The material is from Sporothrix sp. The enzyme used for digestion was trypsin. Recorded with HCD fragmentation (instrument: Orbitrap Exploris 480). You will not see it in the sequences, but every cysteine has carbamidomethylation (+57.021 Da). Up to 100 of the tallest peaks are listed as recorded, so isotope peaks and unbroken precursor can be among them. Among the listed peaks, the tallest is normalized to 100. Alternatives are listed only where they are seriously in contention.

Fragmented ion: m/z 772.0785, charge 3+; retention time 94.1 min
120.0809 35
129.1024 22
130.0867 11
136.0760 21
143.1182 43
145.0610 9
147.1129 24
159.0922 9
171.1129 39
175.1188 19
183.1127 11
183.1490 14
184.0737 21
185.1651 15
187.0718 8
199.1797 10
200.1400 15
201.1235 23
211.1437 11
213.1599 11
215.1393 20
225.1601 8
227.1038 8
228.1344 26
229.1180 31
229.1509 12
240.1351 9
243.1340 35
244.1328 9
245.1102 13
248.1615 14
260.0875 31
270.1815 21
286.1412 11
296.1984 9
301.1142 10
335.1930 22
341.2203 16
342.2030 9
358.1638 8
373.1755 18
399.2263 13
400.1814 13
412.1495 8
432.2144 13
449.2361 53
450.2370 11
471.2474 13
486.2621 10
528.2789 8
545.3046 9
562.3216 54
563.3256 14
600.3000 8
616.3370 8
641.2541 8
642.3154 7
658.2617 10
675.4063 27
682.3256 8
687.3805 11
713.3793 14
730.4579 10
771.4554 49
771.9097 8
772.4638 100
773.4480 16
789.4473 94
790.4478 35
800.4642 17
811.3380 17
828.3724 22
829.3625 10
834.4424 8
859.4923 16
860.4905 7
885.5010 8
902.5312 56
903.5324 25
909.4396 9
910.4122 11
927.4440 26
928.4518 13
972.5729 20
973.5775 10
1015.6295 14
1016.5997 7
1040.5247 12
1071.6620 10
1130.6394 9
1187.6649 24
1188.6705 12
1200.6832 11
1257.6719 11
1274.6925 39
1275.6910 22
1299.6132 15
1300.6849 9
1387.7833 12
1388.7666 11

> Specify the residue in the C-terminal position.
K (lysine).

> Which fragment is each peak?
y_1: 147.1129
y_2: 248.1615
y_3: 335.1930
y_4: 449.2361
y_5: 562.3216
y_6: 675.4063
y_7: 789.4473
y_8: 902.5312
y_10: 1130.6394
y_11: 1187.6649
y_12: 1274.6925
y_13: 1387.7833
b_2: 171.1129
b_3: 270.1815
b_4: 399.2263
b_6: 642.3154
b_8: 828.3724
b_9: 927.4440
b_10: 1040.5247
b_13: 1299.6132
y_1-H2O: 129.1024
y_1-NH3: 130.0867
y_3-H2O^2: 159.0922
y_4-NH3: 432.2144
y_8-NH3: 885.5010
y_12-NH3: 1257.6719
b_8-NH3: 811.3380
b_9-H2O: 909.4396
b_9-NH3: 910.4122
a_2: 143.1182
internal SG: 145.0610
internal IS-H2O: 183.1127
internal LV-CO: 185.1651
internal GE: 187.0718
internal LN-CO: 200.1400
internal IS: 201.1235
internal LV: 213.1599
internal LN: 228.1344
internal VE: 229.1180
internal SGD: 260.0875
internal GEV: 286.1412
internal ENG: 301.1142
internal LLN: 341.2203
internal LVE: 342.2030
internal VEE: 358.1638
internal ISGD: 373.1755
internal NGEV: 400.1814
internal LVEE: 471.2474
y_4 13C: 450.2370
y_5 13C: 563.3256
y_7 13C: 790.4478
y_8 13C: 903.5324
b_9 13C: 928.4518
y_11 13C: 1188.6705
y_12 13C: 1275.6910

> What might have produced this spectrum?
GLVEENGEVISGDLLNLINSTK (99%)